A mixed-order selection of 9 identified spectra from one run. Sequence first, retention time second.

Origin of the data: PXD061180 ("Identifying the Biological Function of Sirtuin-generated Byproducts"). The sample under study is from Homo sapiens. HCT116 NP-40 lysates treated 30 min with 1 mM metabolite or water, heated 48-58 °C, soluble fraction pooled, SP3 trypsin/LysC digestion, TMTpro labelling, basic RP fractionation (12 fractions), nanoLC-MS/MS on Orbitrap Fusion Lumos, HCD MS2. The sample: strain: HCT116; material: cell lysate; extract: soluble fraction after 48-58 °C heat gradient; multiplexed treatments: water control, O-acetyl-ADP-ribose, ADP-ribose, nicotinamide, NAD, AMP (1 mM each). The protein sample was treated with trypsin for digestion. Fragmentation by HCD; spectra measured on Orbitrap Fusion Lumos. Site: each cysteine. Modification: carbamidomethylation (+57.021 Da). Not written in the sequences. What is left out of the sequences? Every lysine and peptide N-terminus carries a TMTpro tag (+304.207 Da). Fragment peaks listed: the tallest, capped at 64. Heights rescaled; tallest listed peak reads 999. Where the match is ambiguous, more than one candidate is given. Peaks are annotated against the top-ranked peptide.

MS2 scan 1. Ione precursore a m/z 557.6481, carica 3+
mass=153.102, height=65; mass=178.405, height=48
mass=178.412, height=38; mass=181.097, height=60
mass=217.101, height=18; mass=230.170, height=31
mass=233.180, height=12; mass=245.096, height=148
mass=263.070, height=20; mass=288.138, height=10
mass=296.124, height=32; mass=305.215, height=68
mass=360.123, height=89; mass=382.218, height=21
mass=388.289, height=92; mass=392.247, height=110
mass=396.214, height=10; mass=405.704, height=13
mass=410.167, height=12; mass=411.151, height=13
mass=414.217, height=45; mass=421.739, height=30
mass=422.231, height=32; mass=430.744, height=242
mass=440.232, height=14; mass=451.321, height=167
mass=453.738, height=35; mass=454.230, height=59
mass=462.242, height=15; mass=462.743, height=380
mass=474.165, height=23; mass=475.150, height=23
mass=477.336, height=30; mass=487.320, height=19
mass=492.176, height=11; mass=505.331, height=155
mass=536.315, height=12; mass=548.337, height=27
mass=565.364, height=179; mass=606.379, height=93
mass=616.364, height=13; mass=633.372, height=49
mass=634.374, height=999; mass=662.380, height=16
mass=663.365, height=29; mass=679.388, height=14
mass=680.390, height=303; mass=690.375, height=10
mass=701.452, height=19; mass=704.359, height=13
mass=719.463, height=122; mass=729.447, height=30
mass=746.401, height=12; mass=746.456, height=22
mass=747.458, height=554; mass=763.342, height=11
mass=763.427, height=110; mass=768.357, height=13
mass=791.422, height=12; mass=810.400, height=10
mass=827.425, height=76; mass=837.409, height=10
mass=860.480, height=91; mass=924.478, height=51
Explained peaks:
217.101 internal-PM(ox)-CO
245.096 internal-PM(ox)
263.070 internal-M(ox)D
305.215 intact tag
360.123 internal-PM(ox)D
382.218 y4-CH4SO²⁺
392.247 b1
405.704 y4-NH3²⁺
414.217 y4²⁺
430.744 y5-CH4SO²⁺
451.321 y1
453.738 y5-H2O²⁺
454.230 y5-NH3²⁺
462.743 y5²⁺
474.165 internal-PM(ox)DN
477.336 a2
487.320 b2-H2O
505.331 b2
536.315 prec-CH4SO³⁺
548.337 y2-NH3
565.364 y2
606.379 a3
616.364 b3-H2O
634.374 b3
662.380 y3-H2O
663.365 y3-NH3
680.390 y3
719.463 a4
729.447 b4-H2O
747.458 b4
763.427 y4-CH4SO
810.400 y4-NH3
827.425 y4
860.480 y5-CH4SO
924.478 y5
Rank 1: SIELPM(ox)DNK (99%)
Recorded at 32.8 min

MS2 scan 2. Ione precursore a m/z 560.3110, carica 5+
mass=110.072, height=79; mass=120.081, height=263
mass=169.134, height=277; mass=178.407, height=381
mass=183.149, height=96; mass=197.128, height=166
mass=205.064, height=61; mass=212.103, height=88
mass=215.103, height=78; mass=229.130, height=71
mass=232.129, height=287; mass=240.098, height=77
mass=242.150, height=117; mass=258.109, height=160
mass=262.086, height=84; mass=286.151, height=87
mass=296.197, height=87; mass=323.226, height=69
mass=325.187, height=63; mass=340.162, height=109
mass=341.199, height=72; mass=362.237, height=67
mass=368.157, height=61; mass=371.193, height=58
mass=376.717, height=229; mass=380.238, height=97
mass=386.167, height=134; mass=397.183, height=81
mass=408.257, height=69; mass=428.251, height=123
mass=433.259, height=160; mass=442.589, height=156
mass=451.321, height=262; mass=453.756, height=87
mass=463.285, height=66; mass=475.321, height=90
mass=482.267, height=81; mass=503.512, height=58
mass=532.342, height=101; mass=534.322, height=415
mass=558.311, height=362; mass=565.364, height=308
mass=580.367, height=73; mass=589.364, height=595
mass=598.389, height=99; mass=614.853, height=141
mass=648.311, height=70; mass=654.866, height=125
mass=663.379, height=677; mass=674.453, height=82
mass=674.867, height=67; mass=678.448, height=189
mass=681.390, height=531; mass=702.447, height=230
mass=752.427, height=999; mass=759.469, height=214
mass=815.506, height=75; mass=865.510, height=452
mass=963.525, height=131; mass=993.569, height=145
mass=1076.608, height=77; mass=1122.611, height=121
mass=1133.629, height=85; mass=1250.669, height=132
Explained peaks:
110.072 Imm-H
212.103 internal-GPG
262.086 internal-GM(ox)G
325.187 internal-GLGP
340.162 internal-PGGQ
362.237 b1
408.257 y4²⁺
442.589 y9³⁺
451.321 y1
475.321 b2
532.342 b3
558.311 y7²⁺
565.364 y2
589.364 b4
614.853 y8²⁺
648.311 internal-PIDANH
654.866 y9-NH3²⁺
663.379 y9²⁺
674.453 a5
678.448 y3
702.447 b5
759.469 b6
815.506 y4
963.525 b8
1076.608 b9
1133.629 b10
Rank 1: GLGGIGM(ox)GLGPGGQPIDANHLNK (99%)
Recorded at 51.4 min

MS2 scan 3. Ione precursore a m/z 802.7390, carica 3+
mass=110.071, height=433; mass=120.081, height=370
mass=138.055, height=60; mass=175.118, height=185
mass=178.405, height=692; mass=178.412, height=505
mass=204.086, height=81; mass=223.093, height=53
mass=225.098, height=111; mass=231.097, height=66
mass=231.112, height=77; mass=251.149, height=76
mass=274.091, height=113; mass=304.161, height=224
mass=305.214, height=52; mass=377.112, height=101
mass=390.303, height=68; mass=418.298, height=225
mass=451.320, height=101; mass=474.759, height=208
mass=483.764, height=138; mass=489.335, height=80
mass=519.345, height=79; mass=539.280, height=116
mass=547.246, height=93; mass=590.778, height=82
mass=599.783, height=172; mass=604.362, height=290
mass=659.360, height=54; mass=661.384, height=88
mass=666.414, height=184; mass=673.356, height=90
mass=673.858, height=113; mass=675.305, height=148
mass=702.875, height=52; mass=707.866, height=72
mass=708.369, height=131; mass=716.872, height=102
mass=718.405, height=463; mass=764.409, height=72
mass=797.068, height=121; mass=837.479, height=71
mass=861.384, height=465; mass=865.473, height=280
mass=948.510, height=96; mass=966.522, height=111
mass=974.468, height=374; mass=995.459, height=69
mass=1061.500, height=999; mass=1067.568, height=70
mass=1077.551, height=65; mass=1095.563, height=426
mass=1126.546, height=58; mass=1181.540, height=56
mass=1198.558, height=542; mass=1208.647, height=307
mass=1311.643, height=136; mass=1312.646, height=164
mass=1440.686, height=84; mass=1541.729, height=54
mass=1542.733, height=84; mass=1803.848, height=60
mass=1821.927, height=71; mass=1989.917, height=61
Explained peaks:
110.071 Imm-H
120.081 Imm-F
175.118 y1
225.098 internal-HS
231.097 internal-TE
251.149 internal-LH
304.161 y2
305.214 intact tag
390.303 a1
418.298 b1
489.335 b2
547.246 y4
590.778 y9-H2O²⁺
599.783 y9²⁺
604.362 b3
661.384 b4
673.356 b10²⁺
673.858 b10²⁺ 13C
675.305 y5
707.866 b11-H2O²⁺
716.872 b11²⁺
718.405 b5
764.409 b12-H2O²⁺
797.068 prec-NH3³⁺
837.479 a6
861.384 y6
865.473 b6
948.510 b7-H2O
966.522 b7
974.468 y7
1061.500 y8
1067.568 a8
1077.551 b8-H2O
1095.563 b8
1181.540 y9-NH3
1198.558 y9
1208.647 b9
1311.643 y10
1312.646 y10 13C
1440.686 y11
1541.729 y12
1542.733 y12 13C
Rank 1: IADGGFTELHSLWQNEER (99%)
Recorded at 70.2 min

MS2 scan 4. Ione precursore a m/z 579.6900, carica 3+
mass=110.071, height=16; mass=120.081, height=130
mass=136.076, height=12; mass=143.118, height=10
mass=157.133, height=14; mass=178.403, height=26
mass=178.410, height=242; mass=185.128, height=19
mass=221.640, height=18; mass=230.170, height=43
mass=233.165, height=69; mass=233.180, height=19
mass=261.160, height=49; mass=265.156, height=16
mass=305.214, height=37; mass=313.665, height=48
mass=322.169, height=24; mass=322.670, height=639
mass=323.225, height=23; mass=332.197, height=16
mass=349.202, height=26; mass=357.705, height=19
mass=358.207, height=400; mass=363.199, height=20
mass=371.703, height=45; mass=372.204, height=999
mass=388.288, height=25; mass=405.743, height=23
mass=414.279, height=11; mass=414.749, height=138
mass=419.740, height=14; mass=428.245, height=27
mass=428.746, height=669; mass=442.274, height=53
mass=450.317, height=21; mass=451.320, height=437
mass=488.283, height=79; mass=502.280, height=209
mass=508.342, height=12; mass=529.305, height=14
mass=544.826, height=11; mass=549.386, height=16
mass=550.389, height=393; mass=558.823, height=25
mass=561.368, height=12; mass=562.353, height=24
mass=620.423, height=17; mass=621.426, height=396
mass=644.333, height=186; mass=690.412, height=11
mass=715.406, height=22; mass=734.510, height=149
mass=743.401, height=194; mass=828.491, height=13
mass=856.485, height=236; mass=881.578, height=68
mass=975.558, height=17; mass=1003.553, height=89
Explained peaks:
110.071 Imm-H
120.081 Imm-F
157.133 internal-LA-CO
185.128 internal-LA
221.640 b1²⁺
233.165 internal-LF-CO
261.160 internal-LF
265.156 b2²⁺
305.214 intact tag
313.665 b3-H2O²⁺
322.670 b3²⁺
332.197 internal-FLA
363.199 b4-H2O²⁺
372.204 b4²⁺
414.279 a1
419.740 b5-H2O²⁺
428.746 b5²⁺
442.274 b1
451.320 y1
502.280 b6²⁺
529.305 b2
550.389 y2
558.823 b7²⁺
621.426 y3
644.333 b3
715.406 a4
734.510 y4
743.401 b4
828.491 a5
856.485 b5
881.578 y5
975.558 a6
1003.553 b6
Rank 1: HSDVLFLAVK (99%)
Recorded at 58.4 min

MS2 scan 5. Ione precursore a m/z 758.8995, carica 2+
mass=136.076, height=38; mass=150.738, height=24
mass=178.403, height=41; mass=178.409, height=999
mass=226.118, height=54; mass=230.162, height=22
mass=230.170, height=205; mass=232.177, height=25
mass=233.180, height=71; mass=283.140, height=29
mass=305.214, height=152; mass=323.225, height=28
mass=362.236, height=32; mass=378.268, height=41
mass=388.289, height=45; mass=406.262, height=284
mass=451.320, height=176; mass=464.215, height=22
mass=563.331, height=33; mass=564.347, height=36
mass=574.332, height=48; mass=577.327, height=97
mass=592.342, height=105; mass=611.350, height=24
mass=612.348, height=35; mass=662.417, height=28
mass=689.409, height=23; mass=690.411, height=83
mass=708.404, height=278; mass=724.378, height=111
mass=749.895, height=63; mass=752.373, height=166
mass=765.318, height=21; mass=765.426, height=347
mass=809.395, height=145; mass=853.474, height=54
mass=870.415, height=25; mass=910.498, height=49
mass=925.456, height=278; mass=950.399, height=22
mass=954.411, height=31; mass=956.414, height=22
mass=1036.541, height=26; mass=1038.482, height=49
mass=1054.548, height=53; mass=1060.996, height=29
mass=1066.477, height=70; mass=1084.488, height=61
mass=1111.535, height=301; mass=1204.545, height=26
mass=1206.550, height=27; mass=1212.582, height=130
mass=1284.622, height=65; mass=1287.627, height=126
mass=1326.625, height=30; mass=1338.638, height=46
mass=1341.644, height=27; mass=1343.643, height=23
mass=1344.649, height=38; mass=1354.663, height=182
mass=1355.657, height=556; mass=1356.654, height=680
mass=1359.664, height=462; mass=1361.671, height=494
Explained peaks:
305.214 intact tag
378.268 a1
406.262 b1
451.320 y1
564.347 a2
574.332 b2-H2O
592.342 b2
611.350 y2
708.404 y3
724.378 a3
749.895 prec-H2O²⁺
752.373 b3
765.426 y4
809.395 b4
925.456 y5
1038.482 a6
1066.477 b6
1111.535 y6
Rank 1: TWCGPCK (99%)
Recorded at 20.5 min

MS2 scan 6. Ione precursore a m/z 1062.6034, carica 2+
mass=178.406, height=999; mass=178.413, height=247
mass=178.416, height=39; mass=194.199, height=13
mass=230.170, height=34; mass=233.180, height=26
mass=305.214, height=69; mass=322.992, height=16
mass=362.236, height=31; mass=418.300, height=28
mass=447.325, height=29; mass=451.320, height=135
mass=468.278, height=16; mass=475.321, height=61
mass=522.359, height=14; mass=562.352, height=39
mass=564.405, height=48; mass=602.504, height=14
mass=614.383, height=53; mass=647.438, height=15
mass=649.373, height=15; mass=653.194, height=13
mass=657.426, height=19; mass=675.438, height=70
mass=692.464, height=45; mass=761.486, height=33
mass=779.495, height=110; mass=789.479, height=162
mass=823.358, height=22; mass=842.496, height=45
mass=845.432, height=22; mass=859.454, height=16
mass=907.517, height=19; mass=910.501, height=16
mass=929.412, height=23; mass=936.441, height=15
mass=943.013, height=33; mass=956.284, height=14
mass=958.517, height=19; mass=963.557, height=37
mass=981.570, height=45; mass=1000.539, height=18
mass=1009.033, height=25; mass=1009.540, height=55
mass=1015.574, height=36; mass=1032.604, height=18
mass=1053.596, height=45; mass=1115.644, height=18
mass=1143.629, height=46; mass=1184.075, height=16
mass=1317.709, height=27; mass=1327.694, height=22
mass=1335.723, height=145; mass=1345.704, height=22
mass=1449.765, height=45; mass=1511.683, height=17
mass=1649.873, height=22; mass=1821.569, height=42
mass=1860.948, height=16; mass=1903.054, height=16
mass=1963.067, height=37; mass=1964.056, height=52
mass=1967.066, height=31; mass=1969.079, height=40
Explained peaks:
305.214 intact tag
362.236 b1
447.325 a2
451.320 y1
475.321 b2
562.352 b3
564.405 y2
647.438 a4
657.426 b4-H2O
675.438 b4
692.464 y3
761.486 y4-H2O
779.495 y4
789.479 b5
963.557 y5-H2O
981.570 y5
1015.574 b7
1053.596 prec-H2O²⁺
1115.644 a8
1143.629 b8
1317.709 y8-H2O
1327.694 b9-H2O
1335.723 y8
1345.704 b9
1449.765 y9
1649.873 y11
Rank 1: GISLNPEQW(ox)SQLK (90%)
Recorded at 66.3 min

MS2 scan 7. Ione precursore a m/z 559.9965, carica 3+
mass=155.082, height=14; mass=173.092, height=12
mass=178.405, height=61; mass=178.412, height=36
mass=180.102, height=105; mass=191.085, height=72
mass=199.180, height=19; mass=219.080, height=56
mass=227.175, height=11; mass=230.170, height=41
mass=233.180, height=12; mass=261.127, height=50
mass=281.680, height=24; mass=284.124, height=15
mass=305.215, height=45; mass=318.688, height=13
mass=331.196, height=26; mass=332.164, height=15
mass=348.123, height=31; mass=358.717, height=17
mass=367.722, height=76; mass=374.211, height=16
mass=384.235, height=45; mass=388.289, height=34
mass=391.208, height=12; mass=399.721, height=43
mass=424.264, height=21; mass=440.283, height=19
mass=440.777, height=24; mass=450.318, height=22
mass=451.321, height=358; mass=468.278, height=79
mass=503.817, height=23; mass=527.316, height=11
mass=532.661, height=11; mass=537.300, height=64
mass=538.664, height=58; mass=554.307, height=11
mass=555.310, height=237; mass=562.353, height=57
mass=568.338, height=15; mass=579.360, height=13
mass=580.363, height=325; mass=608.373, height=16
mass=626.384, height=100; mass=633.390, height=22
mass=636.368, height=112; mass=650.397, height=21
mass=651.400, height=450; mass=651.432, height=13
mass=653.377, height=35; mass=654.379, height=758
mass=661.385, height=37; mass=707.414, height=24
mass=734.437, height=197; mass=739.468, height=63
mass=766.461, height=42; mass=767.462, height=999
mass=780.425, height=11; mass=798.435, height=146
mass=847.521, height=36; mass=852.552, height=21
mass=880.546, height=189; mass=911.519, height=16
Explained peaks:
191.085 internal-M(ox)A-CO
199.180 internal-LI-CO
219.080 internal-M(ox)A
227.175 internal-LI
261.127 internal-IM(ox)
281.680 y2-H2O²⁺
305.215 intact tag
332.164 internal-IM(ox)A
348.123 internal-M(ox)AE
367.722 y4-CH4SO²⁺
374.211 internal-LIM(ox)
391.208 y4-NH3²⁺
399.721 y4²⁺
440.283 a1
451.321 y1
468.278 b1
527.316 a2
537.300 b2-H2O
538.664 prec-CH4SO³⁺
555.310 b2
562.353 y2-H2O
580.363 y2
626.384 a3
633.390 y3-H2O
636.368 b3-H2O
651.400 y3
654.379 b3
734.437 y4-CH4SO
739.468 a4
767.462 b4
780.425 y4-H2O
798.435 y4
847.521 y5-CH4SO
852.552 a5
880.546 b5
911.519 y5
Rank 1: YSVLIM(ox)AEK (99%)
Recorded at 49.0 min

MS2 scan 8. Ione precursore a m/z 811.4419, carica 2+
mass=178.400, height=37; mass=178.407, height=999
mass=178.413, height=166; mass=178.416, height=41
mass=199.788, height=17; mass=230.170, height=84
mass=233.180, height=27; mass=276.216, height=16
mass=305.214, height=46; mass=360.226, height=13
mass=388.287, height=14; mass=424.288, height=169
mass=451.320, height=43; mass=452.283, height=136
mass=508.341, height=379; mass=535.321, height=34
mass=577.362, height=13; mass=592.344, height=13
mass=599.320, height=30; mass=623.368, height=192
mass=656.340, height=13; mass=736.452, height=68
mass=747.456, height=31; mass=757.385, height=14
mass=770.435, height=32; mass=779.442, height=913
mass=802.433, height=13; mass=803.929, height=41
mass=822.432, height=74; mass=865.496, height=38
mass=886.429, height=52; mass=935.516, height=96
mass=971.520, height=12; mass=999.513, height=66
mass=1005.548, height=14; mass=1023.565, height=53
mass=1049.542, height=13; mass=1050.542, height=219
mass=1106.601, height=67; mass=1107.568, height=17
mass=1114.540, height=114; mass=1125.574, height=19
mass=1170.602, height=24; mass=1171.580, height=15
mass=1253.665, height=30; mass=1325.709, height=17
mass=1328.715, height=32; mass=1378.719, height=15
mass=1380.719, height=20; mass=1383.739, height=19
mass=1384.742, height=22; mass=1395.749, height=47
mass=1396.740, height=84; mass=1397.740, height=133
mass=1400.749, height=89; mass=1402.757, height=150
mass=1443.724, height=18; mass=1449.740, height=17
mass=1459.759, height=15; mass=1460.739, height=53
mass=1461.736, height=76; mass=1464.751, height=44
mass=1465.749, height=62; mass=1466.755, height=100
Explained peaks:
305.214 intact tag
424.288 a1
451.320 y1
452.283 b1
508.341 y2
535.321 b2-CH4SO
592.344 b3-CH4SO
599.320 b2
623.368 y3
656.340 b3
736.452 y4
757.385 b4
779.442 prec-CH4SO²⁺
802.433 prec-H2O²⁺
822.432 b5-CH4SO
865.496 y5
886.429 b5
935.516 b6-CH4SO
971.520 a6
999.513 b6
1005.548 y7-H2O
1023.565 y7
1050.542 b7-CH4SO
1106.601 y8-CH4SO
1107.568 b8-CH4SO
1114.540 b7
1170.602 y8
Rank 1: FM(ox)GTELN(deam)GK (99%)
Recorded at 28.5 min

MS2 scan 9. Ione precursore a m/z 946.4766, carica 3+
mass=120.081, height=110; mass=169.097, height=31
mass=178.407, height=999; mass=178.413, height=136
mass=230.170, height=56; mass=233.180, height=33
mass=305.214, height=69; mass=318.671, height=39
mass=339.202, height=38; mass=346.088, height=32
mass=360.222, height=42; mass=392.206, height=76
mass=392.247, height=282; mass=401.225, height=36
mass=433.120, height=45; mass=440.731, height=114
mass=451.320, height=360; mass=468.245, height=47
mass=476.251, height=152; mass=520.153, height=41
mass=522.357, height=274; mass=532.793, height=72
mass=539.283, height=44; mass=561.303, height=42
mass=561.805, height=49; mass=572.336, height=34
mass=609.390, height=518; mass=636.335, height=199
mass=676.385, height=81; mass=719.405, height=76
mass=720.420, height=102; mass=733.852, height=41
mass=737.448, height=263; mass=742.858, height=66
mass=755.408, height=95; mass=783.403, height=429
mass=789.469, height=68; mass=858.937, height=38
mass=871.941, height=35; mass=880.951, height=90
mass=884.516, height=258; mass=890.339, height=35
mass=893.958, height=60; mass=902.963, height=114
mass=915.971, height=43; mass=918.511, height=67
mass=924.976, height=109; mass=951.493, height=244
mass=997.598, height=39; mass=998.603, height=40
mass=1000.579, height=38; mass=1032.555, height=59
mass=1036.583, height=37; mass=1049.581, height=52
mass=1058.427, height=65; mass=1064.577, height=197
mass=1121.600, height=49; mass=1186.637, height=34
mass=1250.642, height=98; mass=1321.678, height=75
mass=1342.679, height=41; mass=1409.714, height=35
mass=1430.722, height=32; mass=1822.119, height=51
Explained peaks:
120.081 Imm-F
169.097 internal-PA
305.214 intact tag
339.202 internal-PALG
346.088 internal-DDD
360.222 y4-H2O²⁺
392.247 b1
433.120 internal-SDDD
451.320 y1
468.245 internal-PALGE
476.251 internal-LFQS
522.357 y2
539.283 internal-PALGEA
572.336 b3-CH4SO
609.390 y3
636.335 b3
719.405 b4-CH4SO
720.420 y4-NH3
737.448 y4
755.408 a4
783.403 b4
884.516 y5
951.493 b6
997.598 y6
998.603 y6 13C
1000.579 b7-CH4SO
1036.583 a7
1064.577 b7
1121.600 b8
1186.637 b9-CH4SO
1250.642 b9
1321.678 b10
1342.679 y9
Rank 1: SPM(ox)FPALGEASSDDDLFQSAK (95%)
Recorded at 80.1 min